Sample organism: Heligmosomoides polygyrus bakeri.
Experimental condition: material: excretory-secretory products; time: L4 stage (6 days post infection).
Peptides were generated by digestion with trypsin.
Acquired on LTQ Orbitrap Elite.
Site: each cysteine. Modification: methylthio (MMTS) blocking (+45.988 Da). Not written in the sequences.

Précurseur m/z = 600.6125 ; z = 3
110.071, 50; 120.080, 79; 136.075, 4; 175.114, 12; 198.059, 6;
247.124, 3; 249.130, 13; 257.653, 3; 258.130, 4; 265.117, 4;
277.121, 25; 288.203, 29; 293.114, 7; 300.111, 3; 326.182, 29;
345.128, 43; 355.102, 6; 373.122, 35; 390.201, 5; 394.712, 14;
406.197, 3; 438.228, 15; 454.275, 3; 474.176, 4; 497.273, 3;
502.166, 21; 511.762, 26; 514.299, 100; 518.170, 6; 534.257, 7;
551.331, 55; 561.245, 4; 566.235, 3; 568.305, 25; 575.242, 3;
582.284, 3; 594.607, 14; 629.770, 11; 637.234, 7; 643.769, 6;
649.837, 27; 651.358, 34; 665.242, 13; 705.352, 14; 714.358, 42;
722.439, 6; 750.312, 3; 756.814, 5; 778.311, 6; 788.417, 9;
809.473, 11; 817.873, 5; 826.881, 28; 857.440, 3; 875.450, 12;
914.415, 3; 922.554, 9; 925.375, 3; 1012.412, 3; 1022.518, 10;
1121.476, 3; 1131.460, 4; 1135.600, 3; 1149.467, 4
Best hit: [Formyl]-FYEYFFSHHPELR [low, 55%] / another sequence or form [low, 45%]
Peak assignments:
m/z 514.299: y4
m/z 120.080: imm(F)
m/z 110.071: imm(H)
m/z 651.358: y5
m/z 326.182: y5²⁺
m/z 288.203: y2
m/z 511.762: y8²⁺
m/z 438.228: y7²⁺
m/z 594.607: parent-H2O³⁺
m/z 394.712: y6²⁺
m/z 875.450: y7
m/z 1022.518: y8
m/z 788.417: y6
m/z 293.114: internal YE
m/z 643.769: b9²⁺
m/z 778.311: b5
m/z 756.814: b11²⁺
m/z 136.075: imm(Y)
m/z 1149.467: b8
m/z 265.117: internal YE-CO
m/z 1131.460: b8-H2O
m/z 1121.476: a8
m/z 497.273: y4-NH3
m/z 575.242: b8²⁺
m/z 257.653: y4²⁺
m/z 857.440: y7-H2O
m/z 750.312: a5
m/z 1012.412: b7
m/z 566.235: b8-H2O²⁺
m/z 925.375: b6